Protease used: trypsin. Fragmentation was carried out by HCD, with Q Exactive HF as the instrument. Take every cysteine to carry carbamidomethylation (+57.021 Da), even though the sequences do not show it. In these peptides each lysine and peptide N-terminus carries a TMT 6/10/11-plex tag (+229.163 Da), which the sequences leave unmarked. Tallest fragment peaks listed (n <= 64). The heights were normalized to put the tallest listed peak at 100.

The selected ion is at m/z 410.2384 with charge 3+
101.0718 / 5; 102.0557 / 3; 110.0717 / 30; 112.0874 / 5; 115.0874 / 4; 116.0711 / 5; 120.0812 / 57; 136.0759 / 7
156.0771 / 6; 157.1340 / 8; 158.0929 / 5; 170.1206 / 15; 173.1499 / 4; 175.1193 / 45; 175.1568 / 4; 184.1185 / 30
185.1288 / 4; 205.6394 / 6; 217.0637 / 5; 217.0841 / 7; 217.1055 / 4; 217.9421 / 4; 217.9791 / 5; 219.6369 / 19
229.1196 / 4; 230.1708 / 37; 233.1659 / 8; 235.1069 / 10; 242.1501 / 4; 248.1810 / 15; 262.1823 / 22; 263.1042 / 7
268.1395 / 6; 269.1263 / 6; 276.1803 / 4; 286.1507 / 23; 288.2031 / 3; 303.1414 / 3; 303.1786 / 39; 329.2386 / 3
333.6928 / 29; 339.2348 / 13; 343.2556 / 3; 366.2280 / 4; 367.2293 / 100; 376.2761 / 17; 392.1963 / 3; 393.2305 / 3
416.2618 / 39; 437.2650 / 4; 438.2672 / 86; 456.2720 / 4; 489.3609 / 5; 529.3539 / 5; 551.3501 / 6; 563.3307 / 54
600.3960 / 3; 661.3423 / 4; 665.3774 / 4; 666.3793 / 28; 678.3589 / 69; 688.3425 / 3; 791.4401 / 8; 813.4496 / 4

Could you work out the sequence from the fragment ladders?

The uncharged mass of the precursor at m/z 410.2384 (3+) is 1227.693 Da.

Stepping through the y ions from the C-terminus, beginning from water plus a proton (19.018):
y1 175.1193: +156.1015 = R
y2 303.1786: +128.0593 = Q
y3 416.2618: +113.0832 = L/I
y4 563.3307: +147.0689 = F
y5 678.3589: +115.0282 = D
y6 791.4401: +113.0812 = L/I
Last y ion to whole peptide (MH+): 437.26 = a mass that would fit A + H, after taking off the terminal +229.16

b ions read from the N-terminal end; the starting point is a proton (1.007):
b1 367.2293: +366.2220 = H with the terminal +229.16
b2 438.2672: +71.0379 = A
b3 551.3501: +113.0829 = L/I
b4 666.3793: +115.0292 = D
b5 813.4496: +147.0703 = F
Remainder from the last b ion to MH+ minus water: 397.24 = a stretch that the mass alone does not identify

The peptide assignment is HALDFIQR, for which the calculated mass is 1227.693 Da. The steps do not tell L from I, so the letters chosen there are not shown by the ladders.

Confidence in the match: 0.99
Explained peaks: 367.2293 (b1) | 438.2672 (b2) | 678.3589 (y5) | 120.0812 (Imm-F) | 563.3307 (y4) | 175.1193 (y1) | 416.2618 (y3) | 303.1786 (y2) | 230.1708 (intact tag) | 184.1185 (b1++) | 110.0717 (Imm-H) | 333.6928 (b4++) | 666.3793 (b4) | 286.1507 (y2-NH3) | 219.6369 (b2++) | 339.2348 (a1) | 235.1069 (int(DF-CO)) | 157.1340 (int(AL-CO)) | 791.4401 (y6) | 263.1042 (int(DF)) | 551.3501 (b3) | 158.0929 (y1-NH3) | 101.0718 (Imm-Q) | 112.0874 (Imm-R-NH3) | 185.1288 (int(AL)) | 276.1803 (b3++) | 242.1501 (int(IQ)) | 813.4496 (b5) | 229.1196 (int(LD))